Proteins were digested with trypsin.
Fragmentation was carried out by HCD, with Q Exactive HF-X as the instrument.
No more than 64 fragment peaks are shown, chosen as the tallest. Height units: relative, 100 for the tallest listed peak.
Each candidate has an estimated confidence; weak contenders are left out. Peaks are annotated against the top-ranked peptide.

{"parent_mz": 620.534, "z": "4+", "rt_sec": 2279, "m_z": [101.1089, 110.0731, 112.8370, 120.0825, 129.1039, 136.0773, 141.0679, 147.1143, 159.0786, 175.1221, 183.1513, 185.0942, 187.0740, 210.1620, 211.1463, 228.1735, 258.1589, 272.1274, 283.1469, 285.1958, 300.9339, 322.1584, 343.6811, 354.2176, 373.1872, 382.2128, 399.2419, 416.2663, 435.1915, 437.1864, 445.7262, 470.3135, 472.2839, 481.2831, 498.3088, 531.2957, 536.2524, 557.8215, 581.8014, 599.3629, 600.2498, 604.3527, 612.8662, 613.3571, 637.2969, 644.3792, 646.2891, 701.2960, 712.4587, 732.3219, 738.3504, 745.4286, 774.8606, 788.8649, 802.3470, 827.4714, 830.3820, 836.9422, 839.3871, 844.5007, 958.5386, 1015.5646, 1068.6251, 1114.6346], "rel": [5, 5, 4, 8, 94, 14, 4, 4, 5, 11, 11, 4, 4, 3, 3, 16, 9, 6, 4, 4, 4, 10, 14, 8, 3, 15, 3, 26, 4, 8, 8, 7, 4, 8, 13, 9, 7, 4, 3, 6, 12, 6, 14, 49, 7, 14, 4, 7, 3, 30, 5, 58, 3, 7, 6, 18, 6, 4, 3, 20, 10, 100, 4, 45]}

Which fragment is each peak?
175.1221 → y1 +R
322.1584 → y2 +M(ox)
437.1864 → y3 +D
600.2498 → y4 +Y
701.2960 → y5 +T
802.3470 → y6 +T
272.1274 → b3 +GDV
435.1915 → b4 +Y
646.2891 → b11^2
732.3219 → b13^2 +GD
788.8649 → b14^2 +I
839.3871 → b15^2 +T
258.1589 → y2-64
373.1872 → y3-64
536.2524 → y4-64
738.3504 → y6-64
637.2969 → b11-18^2
830.3820 → b15-18^2
110.0731 → imm(H)
136.0773 → imm(Y)

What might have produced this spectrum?
GDVYVHGYREDGDITTTYDM(ox)R (99%)